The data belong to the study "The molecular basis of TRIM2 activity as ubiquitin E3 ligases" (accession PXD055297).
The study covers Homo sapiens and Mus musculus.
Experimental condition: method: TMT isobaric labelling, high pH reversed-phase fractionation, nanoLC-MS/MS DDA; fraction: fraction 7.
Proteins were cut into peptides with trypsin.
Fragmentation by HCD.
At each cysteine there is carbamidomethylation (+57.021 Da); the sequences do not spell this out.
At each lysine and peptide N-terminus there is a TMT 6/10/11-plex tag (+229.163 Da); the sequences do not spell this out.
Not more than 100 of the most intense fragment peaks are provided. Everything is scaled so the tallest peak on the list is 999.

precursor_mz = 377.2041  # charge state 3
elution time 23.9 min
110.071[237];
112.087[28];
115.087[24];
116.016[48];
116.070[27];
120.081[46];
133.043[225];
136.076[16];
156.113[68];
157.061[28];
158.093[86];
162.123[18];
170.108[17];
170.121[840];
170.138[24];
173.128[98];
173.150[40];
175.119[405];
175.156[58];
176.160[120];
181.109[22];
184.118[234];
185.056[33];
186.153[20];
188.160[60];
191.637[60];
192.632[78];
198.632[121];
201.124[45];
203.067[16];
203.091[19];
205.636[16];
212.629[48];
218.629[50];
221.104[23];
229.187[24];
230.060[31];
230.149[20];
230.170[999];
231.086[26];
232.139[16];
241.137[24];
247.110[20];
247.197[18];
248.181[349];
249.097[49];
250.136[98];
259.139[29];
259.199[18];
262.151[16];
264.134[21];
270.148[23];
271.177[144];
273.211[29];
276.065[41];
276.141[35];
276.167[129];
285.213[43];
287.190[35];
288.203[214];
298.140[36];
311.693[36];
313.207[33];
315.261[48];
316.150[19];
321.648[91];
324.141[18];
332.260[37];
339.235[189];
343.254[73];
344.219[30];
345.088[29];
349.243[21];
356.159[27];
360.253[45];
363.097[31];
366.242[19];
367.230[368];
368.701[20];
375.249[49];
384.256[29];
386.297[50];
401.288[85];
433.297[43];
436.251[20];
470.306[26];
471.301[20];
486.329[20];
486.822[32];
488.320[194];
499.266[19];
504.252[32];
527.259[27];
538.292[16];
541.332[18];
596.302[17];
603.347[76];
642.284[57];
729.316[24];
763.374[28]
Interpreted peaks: y1 (175.119), y2 (288.203), y3 (401.288), y4 (488.320), y5 (603.347), y6 (763.374), b1 (367.230), b1 2+ (184.118), b2 (527.259), b2 2+ (264.134), b3 (642.284), b3 2+ (321.648), b4 (729.316), y1-NH3 (158.093), y2-NH3 (271.177), y3-NH3 (384.256), y3-NH3 2+ (192.632), y4-H2O (470.306), b4-H2O 2+ (356.159), a1 (339.235), a2 (499.266), int DSI-H2O (298.140), int DSI (316.150), int CDS-H2O (345.088), int CDS (363.097), imm(H) (110.071), imm(R-NH3) (112.087), imm(C(cam)) (133.043), intact tag (230.170)
Likeliest peptide: HCDSILR, probability 0.99
Formula: C44[13C]4H81N14[15N]O14S | Calculated mass: 1128.5913 Da | Precursor mass error: -0.7 ppm | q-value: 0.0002 | From protein: Bromodomain-containing protein 3 (Brd3, Q8K2F0) | Residues: 313-319 | Organism: Mus musculus | Observed mass: 1128.590 Da | Stretches of unproven order: none